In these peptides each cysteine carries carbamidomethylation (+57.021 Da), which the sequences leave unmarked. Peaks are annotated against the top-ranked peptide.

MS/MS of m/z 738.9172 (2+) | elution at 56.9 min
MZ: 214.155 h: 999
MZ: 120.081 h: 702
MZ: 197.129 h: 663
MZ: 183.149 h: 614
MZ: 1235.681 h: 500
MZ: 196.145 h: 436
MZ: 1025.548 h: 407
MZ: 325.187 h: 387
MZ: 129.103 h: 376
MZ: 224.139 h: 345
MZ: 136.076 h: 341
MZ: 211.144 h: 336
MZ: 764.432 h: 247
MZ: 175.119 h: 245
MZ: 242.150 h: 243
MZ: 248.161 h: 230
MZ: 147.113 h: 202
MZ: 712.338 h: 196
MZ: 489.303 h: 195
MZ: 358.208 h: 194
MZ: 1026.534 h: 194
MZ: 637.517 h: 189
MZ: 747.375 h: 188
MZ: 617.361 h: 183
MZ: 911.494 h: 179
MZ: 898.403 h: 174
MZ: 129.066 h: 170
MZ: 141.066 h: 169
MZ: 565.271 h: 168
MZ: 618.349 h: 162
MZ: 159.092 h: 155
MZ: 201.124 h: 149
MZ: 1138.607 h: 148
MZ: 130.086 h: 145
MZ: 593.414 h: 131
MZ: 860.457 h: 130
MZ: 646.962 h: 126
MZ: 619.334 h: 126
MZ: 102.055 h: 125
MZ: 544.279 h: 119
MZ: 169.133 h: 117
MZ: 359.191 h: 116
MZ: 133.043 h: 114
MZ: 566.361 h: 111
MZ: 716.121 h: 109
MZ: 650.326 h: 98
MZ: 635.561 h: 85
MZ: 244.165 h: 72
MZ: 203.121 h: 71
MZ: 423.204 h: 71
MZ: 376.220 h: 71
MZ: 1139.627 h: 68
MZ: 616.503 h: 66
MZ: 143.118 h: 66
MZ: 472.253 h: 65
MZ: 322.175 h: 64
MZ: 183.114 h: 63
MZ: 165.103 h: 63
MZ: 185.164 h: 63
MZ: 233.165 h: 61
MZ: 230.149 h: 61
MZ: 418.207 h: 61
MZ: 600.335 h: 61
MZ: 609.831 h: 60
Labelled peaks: 214.155 a2 | 120.081 imm. F | 183.149 internal-LP-CO | 1235.681 y10 | 1025.548 y8 | 325.187 internal-PLN | 129.103 y1-H2O | 224.139 b2-H2O | 211.144 internal-LP | 764.432 y6 | 242.150 b2 | 248.161 y2 | 147.113 y1 | 489.303 y4 | 358.208 y3-H2O | 617.361 y5 | 911.494 y7 | 618.349 y10++ | 130.086 y1-NH3 | 860.457 b7 | 359.191 y3-NH3 | 423.204 internal-FFQ | 376.220 y3 | 472.253 internal-PLNF | 322.175 b3-NH3 | 230.149 y2-H2O | 600.335 y5-NH3 | 609.831 y10-NH3++
Candidate sequences:
1) QLPLNFFQIQTK [confident, 99%]
Modifications: none
Precursor mass error: +4.2 ppm
Observed mass: 1475.820 Da
Order not fixed by the main ion series: Q1-L2, P3-L4

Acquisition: Digestion: trypsin. Setup: Q Exactive HF, HCD.